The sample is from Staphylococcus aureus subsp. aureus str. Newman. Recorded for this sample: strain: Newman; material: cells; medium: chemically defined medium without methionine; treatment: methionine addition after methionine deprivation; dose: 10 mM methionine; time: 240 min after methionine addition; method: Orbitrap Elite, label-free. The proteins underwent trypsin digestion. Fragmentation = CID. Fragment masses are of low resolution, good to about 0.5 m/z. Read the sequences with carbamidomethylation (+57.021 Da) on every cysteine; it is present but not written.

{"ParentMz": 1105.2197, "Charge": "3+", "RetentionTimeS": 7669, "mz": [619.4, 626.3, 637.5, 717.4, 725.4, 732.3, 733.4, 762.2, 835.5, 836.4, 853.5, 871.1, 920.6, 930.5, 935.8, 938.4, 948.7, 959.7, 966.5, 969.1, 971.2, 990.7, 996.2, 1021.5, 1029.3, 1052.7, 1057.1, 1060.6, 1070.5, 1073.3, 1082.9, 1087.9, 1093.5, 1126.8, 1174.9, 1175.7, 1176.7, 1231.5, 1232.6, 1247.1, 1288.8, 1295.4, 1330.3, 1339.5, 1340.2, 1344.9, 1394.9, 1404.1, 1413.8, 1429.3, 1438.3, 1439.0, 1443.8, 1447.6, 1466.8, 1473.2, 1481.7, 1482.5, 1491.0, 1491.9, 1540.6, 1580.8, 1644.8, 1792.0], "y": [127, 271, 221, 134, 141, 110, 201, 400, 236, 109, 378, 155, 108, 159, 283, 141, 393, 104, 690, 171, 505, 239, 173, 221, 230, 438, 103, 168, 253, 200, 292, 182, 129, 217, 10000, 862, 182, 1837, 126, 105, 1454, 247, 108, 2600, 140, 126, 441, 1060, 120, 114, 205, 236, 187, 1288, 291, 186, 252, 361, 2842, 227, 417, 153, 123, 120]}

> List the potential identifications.
AYVSSETDIPFYAEAFGIREENVVPTGVPR
How sure: 0.99
Competing matches: -

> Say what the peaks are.
626.3 [y6], 637.5 [b6], 733.4 [y13^2], 762.2 [y14^2], 853.5 [b8], 935.8 [y17^2], 966.5 [b9], 971.2 [y18^2], 1052.7 [y19^2], 1174.9 [y21^2], 1231.5 [y22^2], 1288.8 [y23^2], 1295.4 [b23^2], 1339.5 [y24^2], 1394.9 [y25-H2O^2], 1404.1 [y25^2], 1438.3 [y26-H2O^2], 1447.6 [y26^2], 1481.7 [y27-H2O^2], 1491.0 [y27^2], 1540.6 [y28^2]

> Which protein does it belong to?
CDP-glycerol glycerophosphotransferase family protein (NWMN_0187, A0A0H3KA93), residues 334 to 363.